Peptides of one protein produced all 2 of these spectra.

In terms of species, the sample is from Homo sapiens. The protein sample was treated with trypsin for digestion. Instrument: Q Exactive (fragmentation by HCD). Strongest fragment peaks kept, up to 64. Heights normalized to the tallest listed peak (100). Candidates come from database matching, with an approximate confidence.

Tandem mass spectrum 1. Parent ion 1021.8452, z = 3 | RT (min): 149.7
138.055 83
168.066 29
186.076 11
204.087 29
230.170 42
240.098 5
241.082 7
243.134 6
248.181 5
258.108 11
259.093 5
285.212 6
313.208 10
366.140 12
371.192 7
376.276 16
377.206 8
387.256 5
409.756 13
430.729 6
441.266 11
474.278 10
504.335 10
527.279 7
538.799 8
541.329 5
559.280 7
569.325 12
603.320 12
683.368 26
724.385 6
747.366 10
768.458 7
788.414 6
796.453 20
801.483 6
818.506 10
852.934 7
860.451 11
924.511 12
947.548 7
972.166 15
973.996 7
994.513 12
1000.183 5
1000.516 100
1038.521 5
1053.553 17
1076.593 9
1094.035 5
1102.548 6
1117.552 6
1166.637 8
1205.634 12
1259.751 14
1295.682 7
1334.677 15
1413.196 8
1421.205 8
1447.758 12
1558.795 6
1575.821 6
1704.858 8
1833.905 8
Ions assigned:
* 376.276 = y1 +K[+229.1629]
* 504.335 = y2 +Q
* 818.506 = y5 +SAR
* 409.756 = y5 2+
* 947.548 = y6 +E
* 474.278 = y6 2+
* 1076.593 = y7 +E
* 538.799 = y7 2+
* 1205.634 = y8 +E
* 603.320 = y8 2+
* 1334.677 = y9 +E
* 1447.758 = y10 +L
* 724.385 = y10 2+
* 1575.821 = y11 +Q
* 788.414 = y11 2+
* 1704.858 = y12 +E
* 852.934 = y12 2+
* 1833.905 = y13 +E
* 973.996 = y14 2+ +L
* 1038.521 = y15 2+ +E
* 1102.548 = y16 2+ +Q
* 377.206 = b1 +[+229.1629]-M[+15.9949]
* 747.366 = b4 +QQN
* 860.451 = b5 +I
* 1117.552 = b7 +QE
* 801.483 = y5-NH3
* 1558.795 = y11-NH3
* 1094.035 = y16-NH3 2+
* 441.266 = b2-CH4SO
* 569.325 = b3-CH4SO
* 683.368 = b4-CH4SO
* 796.453 = b5-CH4SO
* 924.511 = b6-CH4SO
* 1053.553 = b7-CH4SO
* 1166.637 = b8-CH4SO
* 1295.682 = b9-CH4SO
* 1000.516 = prec-CH4SO 3+
* 371.192 = int IQE
* 230.170 = whole tag
Candidates:
- [+229.1629]-M[+15.9949]QQNIQELEEQLEEEESARQK[+229.1629]: almost certain

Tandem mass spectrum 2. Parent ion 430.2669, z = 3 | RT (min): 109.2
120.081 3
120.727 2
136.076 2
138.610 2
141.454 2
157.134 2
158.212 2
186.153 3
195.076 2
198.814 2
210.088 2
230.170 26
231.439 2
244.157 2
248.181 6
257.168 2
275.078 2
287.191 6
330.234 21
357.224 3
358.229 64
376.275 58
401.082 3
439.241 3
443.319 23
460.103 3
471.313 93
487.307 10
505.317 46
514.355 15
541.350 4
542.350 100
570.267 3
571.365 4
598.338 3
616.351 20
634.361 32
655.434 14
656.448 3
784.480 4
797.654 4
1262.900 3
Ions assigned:
* 376.275 = y1 +K[+229.1629]
* 505.317 = y2 +E
* 634.361 = y3 +E
* 287.191 = b1 +[+229.1629]-G
* 358.229 = b2 +A
* 471.313 = b3 +L
* 542.350 = b4 +A
* 655.434 = b5 +L
* 784.480 = b6 +E
* 487.307 = y2-H2O
* 244.157 = y2-H2O 2+
* 616.351 = y3-H2O
* 330.234 = a2
* 443.319 = a3
* 514.355 = a4
* 230.170 = whole tag
Candidates:
- [+229.1629]-GALALEEK[+229.1629]: almost certain

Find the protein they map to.
Myosin-9 (MYH9, P35579).